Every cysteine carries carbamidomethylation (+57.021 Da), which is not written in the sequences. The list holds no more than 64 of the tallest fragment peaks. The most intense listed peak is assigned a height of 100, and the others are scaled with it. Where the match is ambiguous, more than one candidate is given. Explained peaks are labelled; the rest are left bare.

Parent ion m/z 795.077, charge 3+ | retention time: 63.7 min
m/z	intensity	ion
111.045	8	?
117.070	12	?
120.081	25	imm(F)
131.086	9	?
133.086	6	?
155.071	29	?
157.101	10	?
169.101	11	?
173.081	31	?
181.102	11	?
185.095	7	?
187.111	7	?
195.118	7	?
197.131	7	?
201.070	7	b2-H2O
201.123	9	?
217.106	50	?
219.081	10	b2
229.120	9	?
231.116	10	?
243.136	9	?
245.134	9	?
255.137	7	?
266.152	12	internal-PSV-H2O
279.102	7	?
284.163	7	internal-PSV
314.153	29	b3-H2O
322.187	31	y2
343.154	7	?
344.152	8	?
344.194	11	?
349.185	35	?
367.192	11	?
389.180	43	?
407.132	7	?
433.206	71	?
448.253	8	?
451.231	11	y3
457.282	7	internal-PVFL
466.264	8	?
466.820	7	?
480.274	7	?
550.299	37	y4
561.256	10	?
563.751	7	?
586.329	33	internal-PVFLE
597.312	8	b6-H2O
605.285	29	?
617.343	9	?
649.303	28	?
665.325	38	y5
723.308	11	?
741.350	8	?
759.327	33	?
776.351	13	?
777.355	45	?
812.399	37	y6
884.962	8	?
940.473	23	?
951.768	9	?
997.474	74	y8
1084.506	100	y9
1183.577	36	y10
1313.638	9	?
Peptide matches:
  MSLPSVPVFLEVSGQFDVEFR, 99%
Modifications: none
Chemical formula: C110H167N25O32S
Theoretical neutral mass: 2382.1930 Da
Share of listed intensity explained: 41%
Cleavages seen: 9 of 20
Protein's organism: Homo sapiens
Neutral mass: 2382.209 Da

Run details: The specimen is from Homo sapiens. For digestion, trypsin was used. Ions fragmented via HCD.